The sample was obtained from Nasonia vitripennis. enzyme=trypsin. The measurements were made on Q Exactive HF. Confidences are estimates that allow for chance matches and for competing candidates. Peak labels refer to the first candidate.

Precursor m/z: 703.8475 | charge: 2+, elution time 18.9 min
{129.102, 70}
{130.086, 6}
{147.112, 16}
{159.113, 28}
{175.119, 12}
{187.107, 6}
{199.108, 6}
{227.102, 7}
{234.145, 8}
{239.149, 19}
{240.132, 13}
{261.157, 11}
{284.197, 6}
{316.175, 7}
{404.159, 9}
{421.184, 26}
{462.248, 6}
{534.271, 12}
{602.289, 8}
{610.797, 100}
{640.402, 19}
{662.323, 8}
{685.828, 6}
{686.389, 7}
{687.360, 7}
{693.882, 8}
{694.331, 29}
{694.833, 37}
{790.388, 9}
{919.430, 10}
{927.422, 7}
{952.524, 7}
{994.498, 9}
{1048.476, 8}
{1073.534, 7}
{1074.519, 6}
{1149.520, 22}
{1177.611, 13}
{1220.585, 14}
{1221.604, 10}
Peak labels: 129.102 = y1-H2O; 130.086 = y1-NH3; 147.112 = y1; 159.113 = a2; 187.107 = b2; 602.289 = y11-NH3^2; 610.797 = y11^2; 994.498 = y9; 1220.585 = y11
Putative IDs:
#1 SVPEGNKTDNAFK (90%)
Chemical formula: C60H95N17O22
Mass error: -2.4 ppm
Backbone bonds with an ion: 3 of 12
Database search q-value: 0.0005
Source protein: Small ribosomal subunit protein mS31 (A0A7M7G4G1)
Protein's organism: Nasonia vitripennis
Precursor neutral mass: 1405.680 Da